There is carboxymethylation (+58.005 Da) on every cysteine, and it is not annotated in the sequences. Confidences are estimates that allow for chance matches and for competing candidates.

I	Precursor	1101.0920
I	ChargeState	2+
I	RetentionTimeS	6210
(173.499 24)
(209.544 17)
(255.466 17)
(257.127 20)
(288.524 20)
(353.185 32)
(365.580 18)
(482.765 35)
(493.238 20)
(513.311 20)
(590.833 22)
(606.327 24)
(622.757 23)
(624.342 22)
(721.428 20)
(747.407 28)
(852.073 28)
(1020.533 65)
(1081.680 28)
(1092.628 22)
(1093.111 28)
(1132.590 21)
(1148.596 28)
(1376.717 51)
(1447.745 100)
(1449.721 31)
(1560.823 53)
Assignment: QQLASLIADLQSSVSNLSQAK, 0.90
Mods: none | Molecular formula: C93H161N27O34 | Precursor error: -0.2 ppm | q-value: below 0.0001 | Source protein: Nuclear mitotic apparatus protein 1 (Numa1, E9Q7G0) | Neutral mass: 2200.169 Da
Identified fragments: 747.407 y7, 1020.533 y10, 1148.596 y11, 1376.717 y13, 1447.745 y14, 1560.823 y15, 257.127 b2, 353.185 b3-NH3, 624.342 b6-NH3

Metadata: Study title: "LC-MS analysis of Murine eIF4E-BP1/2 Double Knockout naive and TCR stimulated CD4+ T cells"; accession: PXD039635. This sample is of Mus musculus origin. Experimental condition: material: CD4+ T cells. Peptides were produced with trypsin as the protease. The peptides were measured on Orbitrap Fusion.